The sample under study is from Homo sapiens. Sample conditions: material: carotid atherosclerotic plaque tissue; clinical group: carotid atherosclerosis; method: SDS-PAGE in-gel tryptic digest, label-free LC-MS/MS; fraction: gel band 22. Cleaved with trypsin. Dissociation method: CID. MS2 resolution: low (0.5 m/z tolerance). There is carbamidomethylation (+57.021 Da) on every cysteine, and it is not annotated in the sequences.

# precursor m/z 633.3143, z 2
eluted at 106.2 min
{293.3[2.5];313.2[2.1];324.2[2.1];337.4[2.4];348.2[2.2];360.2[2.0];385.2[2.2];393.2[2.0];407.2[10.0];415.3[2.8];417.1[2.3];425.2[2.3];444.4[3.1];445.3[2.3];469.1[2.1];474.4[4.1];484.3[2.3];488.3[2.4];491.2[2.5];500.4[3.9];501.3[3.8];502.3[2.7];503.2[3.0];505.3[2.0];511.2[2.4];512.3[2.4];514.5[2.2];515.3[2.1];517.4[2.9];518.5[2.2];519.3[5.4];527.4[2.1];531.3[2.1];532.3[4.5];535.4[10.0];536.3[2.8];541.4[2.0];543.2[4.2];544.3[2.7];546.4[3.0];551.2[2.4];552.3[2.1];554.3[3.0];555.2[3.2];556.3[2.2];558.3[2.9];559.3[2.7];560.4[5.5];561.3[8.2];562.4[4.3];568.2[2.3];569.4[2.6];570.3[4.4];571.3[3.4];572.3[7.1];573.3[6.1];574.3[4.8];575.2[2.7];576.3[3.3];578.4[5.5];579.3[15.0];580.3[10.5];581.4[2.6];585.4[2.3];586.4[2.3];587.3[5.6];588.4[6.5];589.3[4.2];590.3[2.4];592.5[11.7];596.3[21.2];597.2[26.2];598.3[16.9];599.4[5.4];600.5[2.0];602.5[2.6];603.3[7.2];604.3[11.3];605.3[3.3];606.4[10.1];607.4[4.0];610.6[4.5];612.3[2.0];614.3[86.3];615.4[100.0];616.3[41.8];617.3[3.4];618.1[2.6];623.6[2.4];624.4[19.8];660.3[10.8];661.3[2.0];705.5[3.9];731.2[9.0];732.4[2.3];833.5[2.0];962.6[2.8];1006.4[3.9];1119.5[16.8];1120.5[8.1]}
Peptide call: [Formyl]-QM[Oxidation]EQVAQFLK
Estimated probability: 0.40
Annotated peaks:
- 407.2: y3
- 517.4: y4-H2O
- 535.4: y4
- 536.3: y4 iso1
- 543.2: b4-H2O
- 561.3: b4
- 606.4: y5
- 607.4: y5 iso1
- 624.4: precursor-H2O^2
- 660.3: b5
- 661.3: b5 iso1
- 705.5: y6
- 731.2: b6
- 833.5: y7
- 962.6: y8
- 1006.4: b8
- 1119.5: b9
- 1120.5: b9 iso1